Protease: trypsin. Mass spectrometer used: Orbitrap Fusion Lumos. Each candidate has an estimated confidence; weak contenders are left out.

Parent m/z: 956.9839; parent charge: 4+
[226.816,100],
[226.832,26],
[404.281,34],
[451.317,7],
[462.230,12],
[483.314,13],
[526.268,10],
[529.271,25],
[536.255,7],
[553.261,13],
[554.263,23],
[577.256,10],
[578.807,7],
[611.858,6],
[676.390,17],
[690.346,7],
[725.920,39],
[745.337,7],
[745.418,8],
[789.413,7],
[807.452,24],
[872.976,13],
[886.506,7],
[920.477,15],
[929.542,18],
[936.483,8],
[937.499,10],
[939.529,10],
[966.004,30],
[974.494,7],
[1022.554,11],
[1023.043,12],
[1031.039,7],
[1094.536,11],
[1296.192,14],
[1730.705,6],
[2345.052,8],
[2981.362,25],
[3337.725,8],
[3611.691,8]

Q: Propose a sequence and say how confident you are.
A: {"[TMTpro]-DIK[TMTpro]EQEVYMGEIPLM[Oxidation]TDNGTFVIN[Deamidated]GTER": "90%", "[TMTpro]-DIK[TMTpro]EQEVYMGEIP[Oxidation]LMTDNGTFVIN[Deamidated]GTER": "5%"}
The peaks do not settle the modification site.

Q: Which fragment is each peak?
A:
462.230 → y4
483.314 → b3++
577.256 → y5
611.858 → b5++
676.390 → b6++
690.346 → y6
725.920 → b7++
789.413 → y7
807.452 → b8++
872.976 → b9++
936.483 → y8
966.004 → b11++
1022.554 → b12++
1094.536 → y10

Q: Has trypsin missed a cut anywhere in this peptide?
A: 1 missed, following K3.

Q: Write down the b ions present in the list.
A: b3, b5, b6, b7, b8, b9, b11 and b12.

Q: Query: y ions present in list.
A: y4, y5, y6, y7, y8 and y10.

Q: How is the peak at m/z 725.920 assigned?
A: Ion b7++ is the peak at m/z 725.920: the first 7 residues (DIKEQEV), charge 2+.